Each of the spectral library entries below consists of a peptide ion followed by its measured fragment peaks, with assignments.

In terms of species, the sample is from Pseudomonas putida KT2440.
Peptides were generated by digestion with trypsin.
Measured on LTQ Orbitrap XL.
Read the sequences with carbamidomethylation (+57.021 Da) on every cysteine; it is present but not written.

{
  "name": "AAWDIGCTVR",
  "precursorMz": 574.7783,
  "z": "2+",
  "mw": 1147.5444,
  "mz": [84.081, 86.097, 101.071, 110.071, 115.086, 120.081, 129.102, 130.065, 136.076, 143.081, 147.113, 159.091, 173.128, 175.119, 187.086, 201.122, 233.165, 285.086, 302.112, 444.188, 495.227, 592.286, 705.372, 820.394, 892.449],
  "intensity": [58.2, 81.4, 4.1, 17.1, 11.4, 37.3, 73.2, 3.8, 16.8, 4.0, 4.3, 100.0, 38.2, 18.4, 3.9, 4.5, 9.0, 4.4, 26.5, 11.1, 22.1, 73.4, 44.0, 57.1, 49.7],
  "label": ["", "Imm-L/I", "", "", "a(2)", "", "", "", "", "b(2)", "", "Imm-W", "int(TV-CO)", "y(1)", "", "int(TV)", "", "", "int(WD)", "b(4)", "y(8)-NH3++", "y(5)", "y(6)", "y(7)", ""]
}
Reliability: confident

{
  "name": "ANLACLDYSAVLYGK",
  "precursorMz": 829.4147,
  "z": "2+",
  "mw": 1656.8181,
  "mz": [120.080, 129.102, 136.076, 173.127, 175.120, 183.113, 183.147, 186.086, 204.134, 228.133, 276.166, 299.170, 311.168, 367.196, 480.278, 521.080, 784.390, 787.404, 900.462, 1015.510, 1128.589, 1288.616, 1327.713, 1328.710, 1359.656],
  "intensity": [15.9, 29.2, 9.7, 15.8, 10.5, 5.1, 4.4, 100.0, 19.1, 11.4, 15.2, 69.2, 10.2, 16.6, 22.3, 10.5, 10.0, 4.8, 4.9, 35.6, 22.4, 44.4, 5.2, 15.9, 19.1],
  "label": ["", "y(1)-H2O", "Imm-Y", "", "", "", "", "b(2)", "y(2)", "int(NL)", "", "b(3)", "", "y(3)", "y(4)", "", "", "", "", "y(9)", "y(10)", "y(11)", "", "", "y(12)"]
}
Reliability: confident